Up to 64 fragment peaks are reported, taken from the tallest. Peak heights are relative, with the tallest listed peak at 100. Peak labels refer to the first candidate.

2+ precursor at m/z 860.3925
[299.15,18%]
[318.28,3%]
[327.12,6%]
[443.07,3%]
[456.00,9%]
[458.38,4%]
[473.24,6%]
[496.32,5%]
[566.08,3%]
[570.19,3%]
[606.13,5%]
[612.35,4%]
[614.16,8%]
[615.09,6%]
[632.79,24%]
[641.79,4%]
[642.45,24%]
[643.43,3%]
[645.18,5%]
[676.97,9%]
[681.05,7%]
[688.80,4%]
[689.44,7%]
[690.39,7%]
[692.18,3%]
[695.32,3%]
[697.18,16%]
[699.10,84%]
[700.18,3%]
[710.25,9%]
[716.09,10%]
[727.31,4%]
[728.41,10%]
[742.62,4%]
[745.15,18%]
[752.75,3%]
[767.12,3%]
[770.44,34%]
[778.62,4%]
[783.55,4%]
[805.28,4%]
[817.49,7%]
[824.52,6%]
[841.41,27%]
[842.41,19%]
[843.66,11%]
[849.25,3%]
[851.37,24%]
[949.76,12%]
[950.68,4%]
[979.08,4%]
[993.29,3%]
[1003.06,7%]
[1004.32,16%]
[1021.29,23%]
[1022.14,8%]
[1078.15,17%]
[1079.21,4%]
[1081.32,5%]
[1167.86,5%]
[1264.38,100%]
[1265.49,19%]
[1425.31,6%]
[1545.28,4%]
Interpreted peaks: y6 (642.45), y7 (699.10), y8 (770.44), y9 (841.41), y10 (1004.32), y12 (1264.38), y12²⁺ (632.79), y13²⁺ (697.18), b2 (327.12), b3 (456.00), b5 (716.09), b8 (1021.29), b9 (1078.15), b12 (1425.31), y7-H2O (681.05), a2 (299.15), a8 (993.29), precursor-H2O²⁺ (851.37), y6+i (643.43), y7+i (700.18), b8+i (1022.14), b9+i (1079.21), y12+i (1265.49)
Peptide call: YYEPYYAAGPSYGGR(+6) [99%]
Mods: a heavy SILAC label on R15
Chemical formula: C75[13C]6H104N18O24
Monoisotopic mass: 1718.7672 Da
Bond coverage: 8 of 14
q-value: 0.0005
Source protein: Lipoma-preferred partner homolog (Lpp, Q8BFW7)
Residues: 297-311
Organism: Mus musculus

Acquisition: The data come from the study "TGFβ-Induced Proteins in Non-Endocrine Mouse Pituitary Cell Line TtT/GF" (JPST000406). The sample derives from Mus musculus. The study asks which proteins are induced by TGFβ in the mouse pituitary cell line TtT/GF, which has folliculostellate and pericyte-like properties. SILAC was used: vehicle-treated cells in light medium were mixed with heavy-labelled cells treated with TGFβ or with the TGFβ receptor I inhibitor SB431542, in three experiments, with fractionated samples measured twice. Experimental condition: strain: TtT/GF; material: cultured cells; silac mix: vehicle (light) and SB431542 TGFβ receptor I inhibitor (heavy); fraction: fraction 10. Cleavage enzyme: trypsin. Instrument for these spectra: LTQ Orbitrap. Fragment m/z values are accurate only to about 0.5.